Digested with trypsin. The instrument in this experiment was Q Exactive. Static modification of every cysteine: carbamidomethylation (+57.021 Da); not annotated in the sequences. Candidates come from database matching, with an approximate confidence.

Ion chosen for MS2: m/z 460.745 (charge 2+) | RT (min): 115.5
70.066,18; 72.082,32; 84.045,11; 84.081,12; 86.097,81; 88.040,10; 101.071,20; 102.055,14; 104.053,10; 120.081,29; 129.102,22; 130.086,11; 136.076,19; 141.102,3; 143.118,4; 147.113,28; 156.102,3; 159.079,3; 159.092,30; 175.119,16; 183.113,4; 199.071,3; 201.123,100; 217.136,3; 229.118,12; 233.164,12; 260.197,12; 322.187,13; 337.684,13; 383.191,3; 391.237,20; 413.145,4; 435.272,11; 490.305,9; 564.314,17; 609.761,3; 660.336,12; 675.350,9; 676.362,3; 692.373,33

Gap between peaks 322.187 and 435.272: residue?
A residue mass of 113.084, that of leucine or isoleucine (L/I), matches the observed gap of 113.085.

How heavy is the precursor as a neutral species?
Mass (neutral) 919.475 Da, computed as (m/z − 1.00728) × 2.

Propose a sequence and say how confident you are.
- DIQEIFR, fairly confident, 95%

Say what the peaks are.
84.045 = immonium E-H2O, 86.097 = immonium L/I, 88.040 = a(1), 101.071 = immonium Q, 102.055 = immonium E, 120.081 = immonium F, 175.119 = y(1), 201.123 = a(2), 229.118 = b(2), 322.187 = y(2), 337.684 = y(5)-H2O^2, 435.272 = y(3), 564.314 = y(4), 675.350 = y(5)-NH3, 692.373 = y(5)